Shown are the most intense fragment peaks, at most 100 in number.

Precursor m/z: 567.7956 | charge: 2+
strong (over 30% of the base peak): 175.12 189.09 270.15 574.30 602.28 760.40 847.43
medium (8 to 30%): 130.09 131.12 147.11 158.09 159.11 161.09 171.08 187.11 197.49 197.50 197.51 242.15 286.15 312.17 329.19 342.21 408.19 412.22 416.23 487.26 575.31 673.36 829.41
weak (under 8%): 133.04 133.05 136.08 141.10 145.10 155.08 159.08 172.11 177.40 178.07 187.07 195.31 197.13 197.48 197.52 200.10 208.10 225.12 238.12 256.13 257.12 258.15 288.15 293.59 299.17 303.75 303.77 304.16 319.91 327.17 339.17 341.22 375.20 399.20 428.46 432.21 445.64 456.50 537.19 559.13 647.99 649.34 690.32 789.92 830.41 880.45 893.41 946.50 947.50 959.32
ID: TSVSSVSASPGR (99%)
Chemical formula: C45H79N15O19
Precursor error: +7.9 ppm
Bond coverage: 9 of 11
Species: Equus caballus
Residues whose order the peaks leave open: T1-S2, P10-G11
Annotated peaks:
| m/z | ion |
|---|---|
| 175.12 | y1 |
| 329.19 | y3 |
| 416.23 | y4 |
| 487.26 | y5 |
| 574.30 | y6 |
| 673.36 | y7 |
| 760.40 | y8 |
| 847.43 | y9 |
| 946.50 | y10 |
| 189.09 | b2 |
| 288.15 | b3 |
| 158.09 | y1-NH3 |
| 312.17 | y3-NH3 |
| 399.20 | y4-NH3 |
| 829.41 | y9-H2O |
| 830.41 | y9-NH3 |
| 171.08 | b2-H2O |
| 270.15 | b3-H2O |
| 161.09 | a2 |
| 155.08 | internal PG |
| 159.08 | internal SA |
| 159.11 | internal SV-CO |
| 187.11 | internal SV |
| 238.12 | internal ASP-H2O |
| 256.13 | internal ASP |
| 258.15 | internal VSA |
| 947.50 | y10+i |

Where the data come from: Organism: Equus caballus. Label-free proteomics of horse cheek tooth dental pulp to characterise protein changes with ageing and dental disease. Teeth came from mature adult, old healthy and diseased (apical infection) horses, with old healthy teeth as age-matched controls for disease. The peptides result from digestion with trypsin. Mass spectrometer: Q Exactive HF.